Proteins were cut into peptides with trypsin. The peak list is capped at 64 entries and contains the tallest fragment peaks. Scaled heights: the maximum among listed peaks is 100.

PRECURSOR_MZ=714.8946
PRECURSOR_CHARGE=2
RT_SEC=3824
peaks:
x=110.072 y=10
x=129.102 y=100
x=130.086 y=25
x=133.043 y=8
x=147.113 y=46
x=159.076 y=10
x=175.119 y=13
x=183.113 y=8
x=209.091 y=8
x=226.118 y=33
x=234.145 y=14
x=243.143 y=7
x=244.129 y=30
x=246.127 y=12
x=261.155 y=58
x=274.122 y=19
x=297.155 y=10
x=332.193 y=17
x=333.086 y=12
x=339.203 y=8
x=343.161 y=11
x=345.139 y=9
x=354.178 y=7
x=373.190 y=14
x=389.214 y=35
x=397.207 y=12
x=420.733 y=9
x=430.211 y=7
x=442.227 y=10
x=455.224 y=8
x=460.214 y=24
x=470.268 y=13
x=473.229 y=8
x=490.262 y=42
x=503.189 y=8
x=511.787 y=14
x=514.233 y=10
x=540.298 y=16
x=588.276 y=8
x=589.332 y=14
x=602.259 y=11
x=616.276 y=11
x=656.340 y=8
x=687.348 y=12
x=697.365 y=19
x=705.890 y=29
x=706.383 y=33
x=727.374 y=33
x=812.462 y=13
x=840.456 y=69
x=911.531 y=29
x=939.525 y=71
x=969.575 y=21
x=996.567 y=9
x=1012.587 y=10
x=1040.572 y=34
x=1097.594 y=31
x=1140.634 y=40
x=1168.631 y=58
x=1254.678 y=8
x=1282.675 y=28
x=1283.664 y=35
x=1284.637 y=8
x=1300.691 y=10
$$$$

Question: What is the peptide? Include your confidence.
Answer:
* [Acetyl]-SSSRPVALVTGANK [99%]

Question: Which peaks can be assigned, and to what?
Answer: y1-H2O at 129.102, y1-NH3 at 130.086, y1 at 147.113, internal-TG at 159.076, y2-H2O at 243.143, y2-NH3 at 244.129, y2 at 261.155, y3 at 332.193, y4 at 389.214, b8^2 at 420.733, b4 at 460.214, b9^2 at 470.268, y5 at 490.262, b10-H2O^2 at 511.787, b11-H2O^2 at 540.298, y6 at 589.332, b6 at 656.340, precursor-H2O^2 at 705.890, precursor-NH3^2 at 706.383, b7 at 727.374, a8 at 812.462, b8 at 840.456, a9 at 911.531, b9 at 939.525, y10 at 969.575, b10 at 1040.572, b11 at 1097.594, a12 at 1140.634, b12 at 1168.631, a13 at 1254.678, b13 at 1282.675

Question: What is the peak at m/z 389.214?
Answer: m/z 389.214 corresponds to y4, i.e. the last 4 residues (GANK), charge 1+.

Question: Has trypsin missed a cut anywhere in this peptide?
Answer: There are none.

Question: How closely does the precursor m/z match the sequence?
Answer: The theoretical value, m/z 714.8939, yields a relative error of +1.0 ppm.

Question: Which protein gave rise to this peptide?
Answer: Carbonyl reductase [NADPH] 1 (Cbr1, P48758), residues 2 to 15.